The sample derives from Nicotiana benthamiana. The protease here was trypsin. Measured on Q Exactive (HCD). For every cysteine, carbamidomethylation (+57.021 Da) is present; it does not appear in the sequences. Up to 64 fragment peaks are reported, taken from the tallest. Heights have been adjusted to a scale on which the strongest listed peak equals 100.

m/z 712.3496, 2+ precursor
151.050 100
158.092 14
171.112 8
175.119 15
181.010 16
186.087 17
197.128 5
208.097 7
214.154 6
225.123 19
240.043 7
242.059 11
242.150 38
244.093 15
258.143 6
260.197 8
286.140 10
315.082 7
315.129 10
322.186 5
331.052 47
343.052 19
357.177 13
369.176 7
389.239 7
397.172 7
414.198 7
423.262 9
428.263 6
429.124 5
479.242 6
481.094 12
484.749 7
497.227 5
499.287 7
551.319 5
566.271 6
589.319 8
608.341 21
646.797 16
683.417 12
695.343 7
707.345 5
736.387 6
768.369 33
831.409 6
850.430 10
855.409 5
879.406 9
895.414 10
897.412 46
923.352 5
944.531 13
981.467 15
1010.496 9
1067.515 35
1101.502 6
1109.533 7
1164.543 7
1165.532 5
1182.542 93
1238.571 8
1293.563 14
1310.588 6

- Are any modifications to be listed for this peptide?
  The answer is no.

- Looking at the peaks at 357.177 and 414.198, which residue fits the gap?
  Gap of 57.021 observed, consistent with residue mass 57.021 for glycine (G).

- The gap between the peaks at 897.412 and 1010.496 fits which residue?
  The gap comes to 113.084. The residue that fits is leucine or isoleucine (L/I), residue mass 113.084.

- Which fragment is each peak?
  internal-GL (171.112); internal-GGA (186.087); a2 (214.154); b2-NH3 (225.123); b2 (242.150); internal-QD (244.093); y2 (260.197); internal-DGL (286.140); b3 (357.177); b4-NH3 (397.172); b4 (414.198); y3 (423.262); y5 (551.319); y6 (608.341); y12-H2O(2+) (646.797); y7 (768.369); y8-H2O (879.406); y8 (897.412); y9 (1010.496); y10 (1067.515); y11-H2O (1164.543); y11 (1182.542)

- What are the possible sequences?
  LQDGLECGGAYLK
Confidence in the match: 99%
Runners-up: n/a

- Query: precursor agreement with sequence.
  The calculated value is m/z 712.3479, and the resulting error is +2.3 ppm.